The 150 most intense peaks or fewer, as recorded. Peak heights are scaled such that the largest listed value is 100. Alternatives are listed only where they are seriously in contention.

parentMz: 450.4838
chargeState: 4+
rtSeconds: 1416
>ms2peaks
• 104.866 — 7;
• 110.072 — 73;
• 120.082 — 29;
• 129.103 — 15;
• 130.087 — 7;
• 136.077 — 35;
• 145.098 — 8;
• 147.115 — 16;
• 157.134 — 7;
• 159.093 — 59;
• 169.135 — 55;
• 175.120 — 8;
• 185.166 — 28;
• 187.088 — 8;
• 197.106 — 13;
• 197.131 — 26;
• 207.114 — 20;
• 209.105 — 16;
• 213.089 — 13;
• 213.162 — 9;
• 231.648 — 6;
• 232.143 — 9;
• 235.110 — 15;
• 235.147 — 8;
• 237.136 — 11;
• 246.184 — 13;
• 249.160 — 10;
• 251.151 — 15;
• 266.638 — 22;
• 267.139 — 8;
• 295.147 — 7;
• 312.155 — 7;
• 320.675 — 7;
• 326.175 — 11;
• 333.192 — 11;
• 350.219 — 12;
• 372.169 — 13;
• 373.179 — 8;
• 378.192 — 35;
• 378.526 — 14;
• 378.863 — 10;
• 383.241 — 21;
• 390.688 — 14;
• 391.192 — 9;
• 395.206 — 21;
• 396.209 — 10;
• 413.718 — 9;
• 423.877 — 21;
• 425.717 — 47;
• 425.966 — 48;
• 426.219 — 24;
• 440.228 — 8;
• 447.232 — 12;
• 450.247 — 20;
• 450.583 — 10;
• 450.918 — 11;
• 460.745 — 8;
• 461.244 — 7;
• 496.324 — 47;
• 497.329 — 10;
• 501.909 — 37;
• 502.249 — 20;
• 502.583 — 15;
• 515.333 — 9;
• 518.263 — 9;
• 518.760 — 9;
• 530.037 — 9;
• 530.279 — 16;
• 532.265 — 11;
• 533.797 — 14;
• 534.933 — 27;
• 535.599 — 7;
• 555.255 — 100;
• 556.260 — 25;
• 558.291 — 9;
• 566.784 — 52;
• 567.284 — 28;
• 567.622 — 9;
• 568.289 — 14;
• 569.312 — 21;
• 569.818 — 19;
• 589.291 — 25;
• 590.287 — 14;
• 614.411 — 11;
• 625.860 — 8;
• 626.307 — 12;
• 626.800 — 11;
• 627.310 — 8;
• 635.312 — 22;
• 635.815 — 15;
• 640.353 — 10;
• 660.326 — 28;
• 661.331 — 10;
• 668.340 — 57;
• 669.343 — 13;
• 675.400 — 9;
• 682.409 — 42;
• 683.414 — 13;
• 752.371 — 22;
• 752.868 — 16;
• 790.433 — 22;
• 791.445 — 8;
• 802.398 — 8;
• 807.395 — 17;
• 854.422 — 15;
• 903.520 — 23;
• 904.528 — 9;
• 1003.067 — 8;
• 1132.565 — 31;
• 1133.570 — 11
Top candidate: VPVYAHPDLFAGHYGR
Est. probability: 0.99
Competing matches: -
Monoisotopic mass: 1797.8951 Da; Mass error: +6.1 ppm; Matched intensity: 51%; Backbone bonds with an ion: 14 of 15; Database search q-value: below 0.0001; Source protein: Metallo-beta-lactamase super protein (DEACI_0683, A0A8S0WLJ8); Location: 86-101; Protein's organism: Acididesulfobacillus acetoxydans; Neutral mass: 1797.906 Da; Residues whose order the peaks leave open: Y4-A5
Ions assigned: 110.072 is imm(H); 120.082 is imm(F); 136.077 is imm(Y); 169.135 is a2; 175.120 is y1; 197.131 is b2; 207.114 is int. YA-CO; 209.105 is int. AH; 213.089 is int. PD; 232.143 is y2; 235.110 is int. YA; 266.638 is y4++; 267.139 is y4++ M+1; 295.147 is y5++; 326.175 is int. PDL; 372.169 is int. YAH; 378.192 is y10+++; 378.526 is y10+++ M+1; 378.863 is y10+++ M+2; 395.206 is y3; 396.209 is y3 M+1; 423.877 is y11+++; 425.717 is y15++++; 425.966 is y15++++ M+1; 426.219 is y15++++ M+2; 440.228 is b8++; 460.745 is y8++; 461.244 is y8++ M+1; 501.909 is y13+++; 518.263 is y9++; 518.760 is y9++ M+1; 532.265 is y4; 534.933 is y14+++; 566.784 is y10++; 567.284 is y10++ M+1; 568.289 is int. PVYAH; 589.291 is y5; 626.307 is y11-H2O++; 626.800 is y11-NH3++; 635.312 is y11++; 635.815 is y11++ M+1; 660.326 is y6; 661.331 is y6 M+1; 752.371 is y13++; 752.868 is y13++ M+1; 807.395 is y7; 1132.565 is y10; 1133.570 is y10 M+1

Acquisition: Sample source (organism): Acididesulfobacillus acetoxydans. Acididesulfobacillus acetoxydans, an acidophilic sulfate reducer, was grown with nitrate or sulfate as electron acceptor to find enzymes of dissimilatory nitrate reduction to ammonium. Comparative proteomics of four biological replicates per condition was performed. Experimental condition: strain: DSM 29876; material: cells; medium: anoxic basal medium with glycerol and yeast extract; time: mid-exponential phase; treatment: sulfate as electron acceptor (20 mM sulfate). The proteins were cleaved with trypsin. Peptides were fragmented with HCD and the spectra were recorded on Orbitrap Exploris 480.